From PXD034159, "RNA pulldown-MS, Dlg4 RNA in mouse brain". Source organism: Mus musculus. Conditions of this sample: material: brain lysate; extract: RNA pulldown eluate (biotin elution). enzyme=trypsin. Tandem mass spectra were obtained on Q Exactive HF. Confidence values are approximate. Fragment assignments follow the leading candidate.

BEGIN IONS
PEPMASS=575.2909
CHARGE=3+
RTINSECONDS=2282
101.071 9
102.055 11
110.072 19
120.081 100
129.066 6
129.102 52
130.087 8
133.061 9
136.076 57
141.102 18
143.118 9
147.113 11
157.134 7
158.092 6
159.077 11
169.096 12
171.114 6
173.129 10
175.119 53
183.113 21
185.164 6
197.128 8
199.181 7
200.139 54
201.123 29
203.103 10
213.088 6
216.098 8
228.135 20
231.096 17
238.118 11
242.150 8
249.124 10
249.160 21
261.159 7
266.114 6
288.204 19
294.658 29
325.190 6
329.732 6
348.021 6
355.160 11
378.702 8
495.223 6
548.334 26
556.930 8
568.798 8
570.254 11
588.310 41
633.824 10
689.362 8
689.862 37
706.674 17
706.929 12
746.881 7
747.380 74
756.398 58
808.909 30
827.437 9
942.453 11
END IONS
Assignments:
ion	m/z
y1	175.12
y6	588.31
y6 2+	294.66
y8	756.40
y8 2+	378.70
y9	827.44
y10	942.45
b2	213.09
b4	355.16
b7	570.25
y1-NH3	158.09
y17-H2O 2+	747.38
b3-H2O	266.11
b6-H2O	495.22
internal SAG	216.10
internal AGL	242.15
Q immonium	101.07
Peptide: (pyro)-QTAASAGLVDAPAPSAASR - fairly high
Molecular formula: C72H118N22O27; Calculated monoisotopic mass: 1722.8537 Da; Intensity explained: 32%; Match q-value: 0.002; Source protein: Synapsin-2 (Syn2, Q64332); Position in protein: 94-112; Organism: Mus musculus; Observed mass: 1722.851 Da